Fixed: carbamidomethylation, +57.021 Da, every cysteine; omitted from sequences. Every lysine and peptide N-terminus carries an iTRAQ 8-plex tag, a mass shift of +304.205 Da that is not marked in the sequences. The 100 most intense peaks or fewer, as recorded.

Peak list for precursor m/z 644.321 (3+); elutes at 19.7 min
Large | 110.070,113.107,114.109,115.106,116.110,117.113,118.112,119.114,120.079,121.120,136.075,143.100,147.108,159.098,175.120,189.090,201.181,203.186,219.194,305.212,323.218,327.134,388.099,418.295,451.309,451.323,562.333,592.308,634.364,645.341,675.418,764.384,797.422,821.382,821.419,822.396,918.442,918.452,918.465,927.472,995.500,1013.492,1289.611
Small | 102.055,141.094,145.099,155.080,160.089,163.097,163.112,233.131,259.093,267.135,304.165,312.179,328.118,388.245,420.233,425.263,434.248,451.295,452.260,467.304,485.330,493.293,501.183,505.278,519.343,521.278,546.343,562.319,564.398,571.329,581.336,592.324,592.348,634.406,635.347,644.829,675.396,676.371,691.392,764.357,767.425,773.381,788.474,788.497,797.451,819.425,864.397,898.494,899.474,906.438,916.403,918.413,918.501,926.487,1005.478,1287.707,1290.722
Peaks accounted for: [(175.120, "y1+ +R"), (521.278, "y4+ +AFQ"), (592.324, "y5+ +A"), (764.357, "y7+ +GD"), (821.382, "y8+ +G"), (918.442, "y9+ +P"), (1005.478, "y10+ +S"), (418.295, "b1+ +L"), (519.343, "b2+ +T"), (634.364, "b3+ +D"), (797.422, "b4+ +Y"), (926.487, "b5+ +E"), (1013.492, "b6+ +S"), (995.500, "b6-H2O+"), (102.055, "immonium E"), (136.075, "immonium Y"), (305.212, "intact tag"), (113.107, "tag reporter"), (114.109, "tag reporter"), (115.106, "tag reporter"), (116.110, "tag reporter"), (117.113, "tag reporter"), (118.112, "tag reporter"), (119.114, "tag reporter"), (121.120, "tag reporter")]
Suggested sequence: LTDYESPGGDAAFQR - 99%
Modified residues: only the fixed ones; Explained intensity: 37%; Cleavages seen: 11 of 14; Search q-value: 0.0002; Measured neutral mass: 1929.941 Da; Order not fixed by the main ion series: G9-D10, A12-Q14

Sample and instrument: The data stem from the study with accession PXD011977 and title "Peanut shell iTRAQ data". The biological material was derived from Arachis hypogaea. The proteins underwent trypsin digestion. Which instrument? TripleTOF 5600.